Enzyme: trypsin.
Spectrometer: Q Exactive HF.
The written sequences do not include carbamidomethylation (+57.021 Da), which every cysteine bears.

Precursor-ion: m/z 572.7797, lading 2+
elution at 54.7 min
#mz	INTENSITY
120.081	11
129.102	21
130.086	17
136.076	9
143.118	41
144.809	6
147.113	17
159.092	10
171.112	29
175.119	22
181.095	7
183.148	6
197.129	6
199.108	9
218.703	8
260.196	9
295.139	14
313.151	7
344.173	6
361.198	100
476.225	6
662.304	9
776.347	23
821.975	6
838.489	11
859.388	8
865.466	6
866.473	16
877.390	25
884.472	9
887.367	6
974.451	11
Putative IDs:
#1 GIPTNWDWR 99%
PTMs: none
Share of listed intensity explained: 67%
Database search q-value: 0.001
Termini: one end was not made by the enzyme
Order not shown by the fragments: G1-I2
Matched peaks:
143.118 → a2
159.092 → Imm-W
171.112 → b2
175.119 → y1
181.095 → int(PT-H2O)
199.108 → int(PT)
295.139 → int(PTN-H2O)
313.151 → int(PTN)
344.173 → y2-NH3
361.198 → y2
476.225 → y3
662.304 → y4
776.347 → y5
859.388 → y6-H2O
877.390 → y6
974.451 → y7